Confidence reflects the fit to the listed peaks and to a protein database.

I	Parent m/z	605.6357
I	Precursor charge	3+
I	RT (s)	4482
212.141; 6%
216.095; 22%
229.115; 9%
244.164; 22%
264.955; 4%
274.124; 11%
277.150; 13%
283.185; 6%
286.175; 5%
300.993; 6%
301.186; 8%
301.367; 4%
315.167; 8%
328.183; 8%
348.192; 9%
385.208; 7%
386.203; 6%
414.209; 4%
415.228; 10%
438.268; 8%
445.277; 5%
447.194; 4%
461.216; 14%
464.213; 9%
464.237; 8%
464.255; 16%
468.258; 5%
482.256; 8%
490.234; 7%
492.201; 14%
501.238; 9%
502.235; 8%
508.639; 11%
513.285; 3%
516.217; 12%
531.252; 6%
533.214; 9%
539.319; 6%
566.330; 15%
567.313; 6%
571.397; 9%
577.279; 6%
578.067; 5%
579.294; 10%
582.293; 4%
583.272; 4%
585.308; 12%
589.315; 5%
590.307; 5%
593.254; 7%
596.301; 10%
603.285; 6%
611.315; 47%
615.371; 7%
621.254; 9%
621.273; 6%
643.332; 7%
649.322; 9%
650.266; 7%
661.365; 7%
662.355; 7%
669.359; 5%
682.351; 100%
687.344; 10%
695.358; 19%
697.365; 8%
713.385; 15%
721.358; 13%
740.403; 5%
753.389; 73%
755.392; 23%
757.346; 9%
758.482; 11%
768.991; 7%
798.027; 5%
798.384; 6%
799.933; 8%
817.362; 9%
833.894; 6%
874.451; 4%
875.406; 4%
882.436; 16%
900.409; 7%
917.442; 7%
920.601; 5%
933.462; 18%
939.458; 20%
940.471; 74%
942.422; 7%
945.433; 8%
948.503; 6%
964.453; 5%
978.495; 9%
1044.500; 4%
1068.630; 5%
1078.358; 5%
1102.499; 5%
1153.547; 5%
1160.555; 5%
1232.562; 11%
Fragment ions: 244.164: y2 | 301.186: y3 | 315.167: internal-NTV | 328.183: internal-VVE | 386.203: b4 | 464.255: y4 | 566.330: b6-H2O | 567.313: b6-NH3 | 611.315: y5 | 682.351: y6 | 713.385: b7 | 753.389: y7 | 882.436: y8 | 933.462: b9 | 939.458: y9 | 1044.500: b10-H2O | 1102.499: y10
Sequences that fit:
1. GLNTVVEYGEAAFYGPK - 0.99
Precursor mass error: -1.9 ppm
Backbone bonds with an ion: 10 of 16
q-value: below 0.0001
Protein: Threonine--tRNA ligase (thrS, A5FP01)
Location: 454-470
Precursor neutral mass: 1813.885 Da

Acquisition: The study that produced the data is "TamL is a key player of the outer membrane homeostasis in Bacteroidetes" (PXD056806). The analysed material came from Flavobacterium johnsoniae. The sample: medium: CYE medium. Protease: trypsin. Recorded on timsTOF Pro.